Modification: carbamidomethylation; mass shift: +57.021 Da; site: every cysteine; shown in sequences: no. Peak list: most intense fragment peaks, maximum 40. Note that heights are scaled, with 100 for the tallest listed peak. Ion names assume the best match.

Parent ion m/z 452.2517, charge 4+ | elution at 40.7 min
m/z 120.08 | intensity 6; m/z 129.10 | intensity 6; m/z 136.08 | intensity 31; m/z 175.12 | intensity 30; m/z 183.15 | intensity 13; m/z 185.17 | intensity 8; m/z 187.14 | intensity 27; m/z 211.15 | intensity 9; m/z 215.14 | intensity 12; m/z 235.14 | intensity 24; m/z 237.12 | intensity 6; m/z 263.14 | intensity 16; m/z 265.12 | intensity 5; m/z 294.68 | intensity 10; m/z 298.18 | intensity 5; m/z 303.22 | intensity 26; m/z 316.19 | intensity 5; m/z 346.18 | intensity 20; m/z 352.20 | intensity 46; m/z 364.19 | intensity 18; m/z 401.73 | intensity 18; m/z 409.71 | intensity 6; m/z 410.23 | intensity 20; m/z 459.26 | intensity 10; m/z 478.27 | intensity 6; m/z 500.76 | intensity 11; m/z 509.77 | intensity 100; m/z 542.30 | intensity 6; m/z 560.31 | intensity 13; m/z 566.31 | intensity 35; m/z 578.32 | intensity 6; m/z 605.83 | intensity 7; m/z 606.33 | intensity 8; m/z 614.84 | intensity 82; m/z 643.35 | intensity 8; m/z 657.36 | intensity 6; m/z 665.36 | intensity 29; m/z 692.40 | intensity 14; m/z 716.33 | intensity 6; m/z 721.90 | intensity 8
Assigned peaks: 175.12: y1+ +R, 303.22: y2+ +K, 294.68: y4++ +RE, 352.20: y5++ +N(deam), 409.71: y6++ +D, 509.77: y8++ +LS, 566.31: y9++ +L, 614.84: y10++ +P, 410.23: y10+++, 665.36: y11++ +T, 721.90: y12++ +I, 263.14: b2+ +VY, 364.19: b3+ +T, 578.32: b5+ +IT, 500.76: y8-H2O++, 605.83: y10-H2O++, 606.33: y10-NH3++, 346.18: b3-H2O+, 459.26: b4-H2O+, 560.31: b5-H2O+, 657.36: b6-H2O+, 235.14: a2+, 183.15: int(PL-CO), 187.14: int(TI-CO), 211.15: int(PL), 215.14: int(TI), 237.12: int(YT-CO), 265.12: int(YT), 298.18: int(TIT-H2O), 316.19: int(TIT), 136.08: immonium Y
Peptide: VYTITPLLSDN(deam)REKR
Probability: 99%
Chemical formula: C79H132N22O26
Calculated monoisotopic mass: 1804.9683 Da
Share of listed intensity explained: 89%
Organism: Homo sapiens
Residues whose order the peaks leave open: V1-Y2, L8-S9, R12-E13

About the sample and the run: The sample was sourced from Homo sapiens. Proteins were cut into peptides with trypsin. Tandem mass spectra were obtained by HCD.